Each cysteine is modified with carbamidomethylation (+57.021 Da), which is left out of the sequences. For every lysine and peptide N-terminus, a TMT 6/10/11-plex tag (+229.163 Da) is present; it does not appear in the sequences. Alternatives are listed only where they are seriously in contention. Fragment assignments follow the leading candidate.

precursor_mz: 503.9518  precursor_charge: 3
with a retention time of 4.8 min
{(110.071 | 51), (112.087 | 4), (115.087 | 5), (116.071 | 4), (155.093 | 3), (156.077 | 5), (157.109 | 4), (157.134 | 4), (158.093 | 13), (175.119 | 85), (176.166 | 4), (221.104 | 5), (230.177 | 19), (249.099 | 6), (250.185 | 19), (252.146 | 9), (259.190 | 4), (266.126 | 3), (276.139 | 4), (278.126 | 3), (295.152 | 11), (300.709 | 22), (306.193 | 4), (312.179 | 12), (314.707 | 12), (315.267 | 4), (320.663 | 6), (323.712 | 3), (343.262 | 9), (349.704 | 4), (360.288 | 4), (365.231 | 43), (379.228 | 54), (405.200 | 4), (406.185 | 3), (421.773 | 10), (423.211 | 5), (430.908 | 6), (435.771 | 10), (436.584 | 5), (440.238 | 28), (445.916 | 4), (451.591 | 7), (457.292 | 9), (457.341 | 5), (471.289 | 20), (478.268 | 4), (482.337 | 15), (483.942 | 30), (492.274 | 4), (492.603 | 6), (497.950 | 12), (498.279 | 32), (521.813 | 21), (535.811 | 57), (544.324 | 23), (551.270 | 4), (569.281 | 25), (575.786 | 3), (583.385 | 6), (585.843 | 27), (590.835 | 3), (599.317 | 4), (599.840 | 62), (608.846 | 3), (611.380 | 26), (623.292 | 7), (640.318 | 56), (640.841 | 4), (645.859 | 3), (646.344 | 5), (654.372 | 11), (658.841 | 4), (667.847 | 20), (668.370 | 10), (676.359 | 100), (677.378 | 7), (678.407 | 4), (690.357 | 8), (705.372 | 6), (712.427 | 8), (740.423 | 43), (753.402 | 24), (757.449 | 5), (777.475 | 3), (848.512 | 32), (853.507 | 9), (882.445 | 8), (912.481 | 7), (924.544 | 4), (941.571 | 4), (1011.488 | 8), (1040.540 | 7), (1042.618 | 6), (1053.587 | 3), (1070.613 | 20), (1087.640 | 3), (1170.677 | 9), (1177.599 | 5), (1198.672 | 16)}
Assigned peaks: 175.119: y1 +R | 312.179: y2 +H | 440.238: y3 +Q | 569.281: y4 +E | 640.318: y5 +A | 320.663: y5(2+) | 753.402: y6 +I | 882.445: y7 +E | 1011.488: y8 +E | 343.262: b1 +L | 250.185: b2(2+) +R | 314.707: b3(2+) +E | 757.449: b4 +E | 379.228: b4(2+) | 435.771: b5(2+) +I | 941.571: b6 +A | 471.289: b6(2+) | 1070.613: b7 +E | 535.811: b7(2+) | 1198.672: b8 +Q | 599.840: b8(2+) | 668.370: b9(2+) +H | 157.109: y1-18 | 158.093: y1-17 | 295.152: y2-17 | 423.211: y3-17 | 551.270: y4-18 | 276.139: y4-18(2+) | 623.292: y5-17 | 575.786: y9-17(2+) | 482.337: b2-17 | 611.380: b3-17 | 306.193: b3-17(2+) | 740.423: b4-17 | 853.507: b5-17 | 924.544: b6-17 | 1053.587: b7-17 | 590.835: b8-18(2+) | 315.267: a1 | 1042.618: a7 | 1170.677: a8 | 497.950: precursor-18(3+) | 498.279: precursor-17(3+) | 266.126: internal QH | 110.071: immonium H | 112.087: immonium R-17
Proposed sequence: LREEIAEQHR, probability 0.99
Modifications: only the fixed ones | Cleavages seen: 9 of 9 | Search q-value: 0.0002 | Protein match: Formate acetyltransferase 1 (pflB, P09373) | Taxon: Escherichia coli | Neutral mass: 1508.834 Da | Order not fixed by the main ion series: none

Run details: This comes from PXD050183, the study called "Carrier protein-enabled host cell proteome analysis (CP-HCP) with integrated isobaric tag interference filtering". The sample was taken from Escherichia coli. The sample: strain: DH5-alpha; material: cell lysate digest; medium: LB broth. Proteins were proteolysed with trypsin. Mass spectrometer: Orbitrap Fusion. Fragmentation method: HCD.